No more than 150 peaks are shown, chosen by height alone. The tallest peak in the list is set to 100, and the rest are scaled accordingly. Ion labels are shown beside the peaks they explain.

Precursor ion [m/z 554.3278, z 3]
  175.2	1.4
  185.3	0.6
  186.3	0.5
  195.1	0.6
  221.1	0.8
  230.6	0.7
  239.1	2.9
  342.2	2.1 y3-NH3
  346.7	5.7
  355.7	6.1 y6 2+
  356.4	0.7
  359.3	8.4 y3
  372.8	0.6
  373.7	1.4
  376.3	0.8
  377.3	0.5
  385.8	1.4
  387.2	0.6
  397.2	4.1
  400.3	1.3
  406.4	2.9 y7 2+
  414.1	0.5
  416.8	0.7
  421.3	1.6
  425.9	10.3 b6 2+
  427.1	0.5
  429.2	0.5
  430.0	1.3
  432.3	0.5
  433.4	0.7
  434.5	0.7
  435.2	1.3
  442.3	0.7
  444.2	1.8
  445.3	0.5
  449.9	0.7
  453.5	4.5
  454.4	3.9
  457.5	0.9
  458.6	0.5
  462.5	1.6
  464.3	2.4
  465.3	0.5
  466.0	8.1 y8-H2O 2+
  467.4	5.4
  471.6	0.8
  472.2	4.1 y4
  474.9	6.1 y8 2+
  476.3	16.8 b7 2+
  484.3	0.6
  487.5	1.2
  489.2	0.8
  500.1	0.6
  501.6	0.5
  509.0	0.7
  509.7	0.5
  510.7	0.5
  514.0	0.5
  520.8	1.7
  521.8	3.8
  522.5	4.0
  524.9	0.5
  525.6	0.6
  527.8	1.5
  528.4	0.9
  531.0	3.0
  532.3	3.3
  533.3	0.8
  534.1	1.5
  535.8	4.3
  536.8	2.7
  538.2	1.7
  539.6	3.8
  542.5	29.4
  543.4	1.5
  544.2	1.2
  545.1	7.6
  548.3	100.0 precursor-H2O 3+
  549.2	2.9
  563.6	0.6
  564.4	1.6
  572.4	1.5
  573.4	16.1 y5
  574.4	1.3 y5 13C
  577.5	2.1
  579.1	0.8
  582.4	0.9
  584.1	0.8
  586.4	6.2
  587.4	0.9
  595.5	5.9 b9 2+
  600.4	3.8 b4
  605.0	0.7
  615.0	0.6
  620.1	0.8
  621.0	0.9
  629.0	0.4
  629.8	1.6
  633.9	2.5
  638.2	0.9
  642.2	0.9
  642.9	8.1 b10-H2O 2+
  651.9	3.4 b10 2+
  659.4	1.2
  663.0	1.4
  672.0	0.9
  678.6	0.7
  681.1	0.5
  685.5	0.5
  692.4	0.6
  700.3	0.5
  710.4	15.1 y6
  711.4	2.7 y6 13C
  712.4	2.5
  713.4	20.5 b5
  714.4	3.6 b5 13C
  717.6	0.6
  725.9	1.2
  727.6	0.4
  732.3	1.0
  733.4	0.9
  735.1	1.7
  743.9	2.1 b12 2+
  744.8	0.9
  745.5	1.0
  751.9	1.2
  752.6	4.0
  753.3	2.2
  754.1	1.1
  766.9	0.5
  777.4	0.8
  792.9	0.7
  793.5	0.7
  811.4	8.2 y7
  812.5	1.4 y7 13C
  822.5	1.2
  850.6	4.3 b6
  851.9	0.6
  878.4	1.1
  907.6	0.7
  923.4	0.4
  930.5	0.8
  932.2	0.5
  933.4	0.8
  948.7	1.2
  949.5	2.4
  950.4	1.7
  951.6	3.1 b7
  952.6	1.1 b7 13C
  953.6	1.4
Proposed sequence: (+229.16)-AVSLLHTHTIPSR (near certain, 99%)
PTMs: a TMT 6/10/11-plex tag on the N-terminus
Molecular formula: C71[13C]4H126N21[15N]O20
Calculated mass: 1659.9623 Da
Precursor error: -0.5 ppm
Explained intensity: 57%
Protein: Stalled ribosome sensor GCN1 (Gcn1, E9PVA8)
Residues: 950-962
Species: Mus musculus
Neutral mass: 1659.962 Da
Residues the ladder does not order: A1-L4, P11-S12

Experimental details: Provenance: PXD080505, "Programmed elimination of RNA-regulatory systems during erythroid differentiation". Species listed for the study: Homo sapiens and Mus musculus. The study asks how the CTLH (GID) ubiquitin ligase complex, directed by YPEL5, eliminates RNA-regulatory proteins during late erythropoiesis. These runs are the 12 basic reversed-phase fractions of one TMT-multiplexed proteomics experiment on sorted blood reticulocytes, apparently comparing mice deficient in UBE2H or MAEA (CTLH pathway components) with controls. Conditions of this sample: material: sorted blood reticulocytes; method: TMT multiplexed, SPS-MS3 with FAIMS; fraction: BPRP fraction 02. Protein digestion was performed with trypsin. Fragment ions were generated by CID. Expect fragment mass errors of up to 0.5 m/z.